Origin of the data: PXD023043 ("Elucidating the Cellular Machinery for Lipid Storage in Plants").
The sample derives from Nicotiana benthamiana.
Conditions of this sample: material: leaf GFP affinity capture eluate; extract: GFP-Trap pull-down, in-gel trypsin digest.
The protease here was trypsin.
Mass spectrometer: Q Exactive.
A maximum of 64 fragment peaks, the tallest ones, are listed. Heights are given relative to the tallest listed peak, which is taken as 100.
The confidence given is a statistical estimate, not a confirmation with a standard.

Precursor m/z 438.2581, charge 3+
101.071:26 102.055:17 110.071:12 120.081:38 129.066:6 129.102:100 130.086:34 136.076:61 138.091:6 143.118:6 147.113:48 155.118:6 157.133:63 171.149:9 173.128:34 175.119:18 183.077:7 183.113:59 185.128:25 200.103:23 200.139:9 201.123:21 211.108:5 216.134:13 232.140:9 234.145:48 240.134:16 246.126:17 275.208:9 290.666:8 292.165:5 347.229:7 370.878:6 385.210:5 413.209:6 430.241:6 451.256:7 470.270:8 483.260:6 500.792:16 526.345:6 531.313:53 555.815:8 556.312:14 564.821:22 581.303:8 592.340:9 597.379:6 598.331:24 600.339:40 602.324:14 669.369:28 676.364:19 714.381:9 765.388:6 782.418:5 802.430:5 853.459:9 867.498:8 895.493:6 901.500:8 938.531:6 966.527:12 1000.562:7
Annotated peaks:
147.11 → y(1)+ +K
234.15 → y(2)+ +S
347.23 → y(3)+ +L
531.31 → y(5)+ +PS
802.43 → y(7)+ +RD
901.50 → y(8)+ +V
451.26 → y(8)++
500.79 → y(9)++ +V
564.82 → y(10)++ +Q
600.34 → y(11)++ +A
185.13 → b(2)+ +LA
966.53 → b(9)+
129.10 → y(1)-H2O+
130.09 → y(1)-NH3+
216.13 → y(2)-H2O+
555.82 → y(10)-H2O++
556.31 → y(10)-NH3++
157.13 → a(2)+
385.21 → internal PSLS
470.27 → internal VVRD
101.07 → Q immonium
Best hit: LAQVVRDPSLSK
P(correct): 99%
Other candidates: nothing close
Mods: none; Molecular formula: C57H101N17O18; Monoisotopic mass: 1311.7510 Da; Mass error: +1.1 ppm; Intensity explained: 49%; Bond coverage: 9 of 11; Stretches of unproven order: R6-D7, P8-S9